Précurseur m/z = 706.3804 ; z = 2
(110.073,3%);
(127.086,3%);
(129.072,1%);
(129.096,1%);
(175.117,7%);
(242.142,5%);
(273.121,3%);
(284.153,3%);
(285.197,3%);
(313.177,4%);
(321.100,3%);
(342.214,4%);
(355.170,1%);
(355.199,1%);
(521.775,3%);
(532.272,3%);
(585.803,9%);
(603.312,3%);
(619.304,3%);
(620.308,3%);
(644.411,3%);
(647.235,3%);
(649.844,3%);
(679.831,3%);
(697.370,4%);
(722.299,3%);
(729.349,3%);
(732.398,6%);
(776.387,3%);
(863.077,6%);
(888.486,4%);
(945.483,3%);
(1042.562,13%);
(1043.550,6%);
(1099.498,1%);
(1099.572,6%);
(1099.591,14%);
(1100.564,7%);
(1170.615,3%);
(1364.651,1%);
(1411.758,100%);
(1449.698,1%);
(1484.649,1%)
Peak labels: y1 +R = 175.117, y5 = 644.411, y7 +ED = 888.486, y8 +G = 945.483, y9 +P = 1042.562, y9^2 = 521.775, y10 +G = 1099.572, y11 +A = 1170.615, y11^2 = 585.803, y13^2 +GA = 649.844, p-18^2 = 697.370, p = 1411.758
Putative peptide: LGAAGPGEDDIKIR
Chance of being right: 0.99
Modified residues: none; Elemental formula: C60H102N18O21; Theoretical neutral mass: 1410.7467 Da; Error: -0.3 ppm; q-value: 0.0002; Neutral mass: 1410.746 Da; Order taken from the database: G2-A3, E8-D9, D10-I13

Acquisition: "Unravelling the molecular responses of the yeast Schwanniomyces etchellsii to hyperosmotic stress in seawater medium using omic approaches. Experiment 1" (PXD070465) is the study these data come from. Sample details: organism: Schwanniomyces etchellsii; strain: CECT 11406; material: yeast cells. The proteins underwent trypsin digestion. Data acquired on TripleTOF 6600+.